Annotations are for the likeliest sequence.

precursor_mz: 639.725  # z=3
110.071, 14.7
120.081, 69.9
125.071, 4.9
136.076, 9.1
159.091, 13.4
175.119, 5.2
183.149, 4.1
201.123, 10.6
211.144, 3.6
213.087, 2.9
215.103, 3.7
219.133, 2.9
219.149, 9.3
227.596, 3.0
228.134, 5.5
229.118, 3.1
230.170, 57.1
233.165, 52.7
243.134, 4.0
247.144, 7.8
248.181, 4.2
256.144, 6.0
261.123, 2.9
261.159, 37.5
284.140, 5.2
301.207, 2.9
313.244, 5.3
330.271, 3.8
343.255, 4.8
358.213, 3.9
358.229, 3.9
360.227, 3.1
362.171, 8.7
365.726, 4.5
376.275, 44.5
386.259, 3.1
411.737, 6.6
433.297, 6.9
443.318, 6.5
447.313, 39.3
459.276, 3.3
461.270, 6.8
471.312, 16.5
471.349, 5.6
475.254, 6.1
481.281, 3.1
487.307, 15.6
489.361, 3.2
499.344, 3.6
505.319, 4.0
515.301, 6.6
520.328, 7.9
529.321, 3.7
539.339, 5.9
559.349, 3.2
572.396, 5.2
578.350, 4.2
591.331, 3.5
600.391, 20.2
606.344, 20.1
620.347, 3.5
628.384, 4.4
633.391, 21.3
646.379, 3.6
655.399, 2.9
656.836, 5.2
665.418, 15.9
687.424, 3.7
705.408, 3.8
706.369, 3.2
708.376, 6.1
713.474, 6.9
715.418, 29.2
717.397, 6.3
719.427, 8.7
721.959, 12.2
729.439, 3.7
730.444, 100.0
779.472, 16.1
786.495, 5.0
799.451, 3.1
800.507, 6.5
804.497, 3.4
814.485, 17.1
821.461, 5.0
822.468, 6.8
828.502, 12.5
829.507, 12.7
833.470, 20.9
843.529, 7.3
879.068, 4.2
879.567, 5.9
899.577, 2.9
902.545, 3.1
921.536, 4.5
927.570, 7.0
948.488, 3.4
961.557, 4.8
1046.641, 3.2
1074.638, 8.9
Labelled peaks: imm. F at 120.081, imm. W at 159.091, int LP-CO at 183.149, int DI-CO at 201.123, int LP at 211.144, int VD at 215.103, int FV-CO at 219.149, int DI at 229.118, intact tag at 230.170, a2 at 233.165, int IE at 243.134, int FV at 247.144, int PW-CO at 256.144, b2 at 261.159, int PW at 284.140, b3 at 360.227, int FVD at 362.171, y4^2 at 365.726, y1 at 376.275, y2 at 447.313, int K(tmt)L at 471.349, b4 at 475.254, int EK(tmt) at 487.307, int IEK(tmt) at 600.391, y3 at 633.391, y7^2 at 665.418, int IEK(tmt)L at 713.474, int DIEK(tmt) at 715.418, y8^2 at 721.959, y4 at 730.444, y9^2 at 779.472, y5 at 843.529, y11^2 at 902.545, a7 at 1046.641, b7 at 1074.638
Candidates, best first:
1. IFVDIEK(tmt)LPWAK(tmt), 99%
PTMs: a TMT 6/10/11-plex tag on K7 and a TMT 6/10/11-plex tag on K12 | Elemental formula: C88[13C]8H151N17[15N]2O21 | Share of listed intensity explained: 63% | Bonds covered: 10 of 11 | Observed mass: 1916.153 Da

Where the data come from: The sample is from Mus musculus. Experimental condition: strain: C57BL/6N; sex: male and female mixed in TMT set. Peptides were generated by digestion with trypsin. The fragmentation method was HCD, and the measurements were made on Orbitrap Exploris 240.